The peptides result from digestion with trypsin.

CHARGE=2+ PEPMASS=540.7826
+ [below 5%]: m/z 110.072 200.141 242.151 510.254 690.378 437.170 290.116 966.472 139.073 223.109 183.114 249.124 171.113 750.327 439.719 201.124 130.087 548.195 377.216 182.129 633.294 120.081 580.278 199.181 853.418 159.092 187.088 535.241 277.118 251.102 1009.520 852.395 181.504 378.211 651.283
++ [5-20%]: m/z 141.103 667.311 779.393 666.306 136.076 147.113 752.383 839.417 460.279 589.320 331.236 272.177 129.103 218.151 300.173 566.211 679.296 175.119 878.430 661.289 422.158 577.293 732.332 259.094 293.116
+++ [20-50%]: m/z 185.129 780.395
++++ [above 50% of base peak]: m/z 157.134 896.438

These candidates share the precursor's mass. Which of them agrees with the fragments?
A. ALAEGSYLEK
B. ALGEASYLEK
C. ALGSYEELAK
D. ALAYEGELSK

Answer: C

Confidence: very high
Peak assignments:
129.103 y1-H2O
130.087 y1-NH3
136.076 Y immonium
147.113 y1
157.134 a2
171.113 int(LG)
185.129 b2
200.141 y2-H2O
201.124 y2-NH3
218.151 y2
223.109 int(SY-CO)
242.151 b3
251.102 int(SY)
259.094 int(EE)
293.116 int(YE)
331.236 y3
422.158 int(YEE)
437.170 int(GSYE)
439.719 y8-H2O 2+
460.279 y4
535.241 int(YEEL)
589.320 y5
750.327 b7
752.383 y6
839.417 y7
878.430 y8-H2O
896.438 y8
1009.520 y9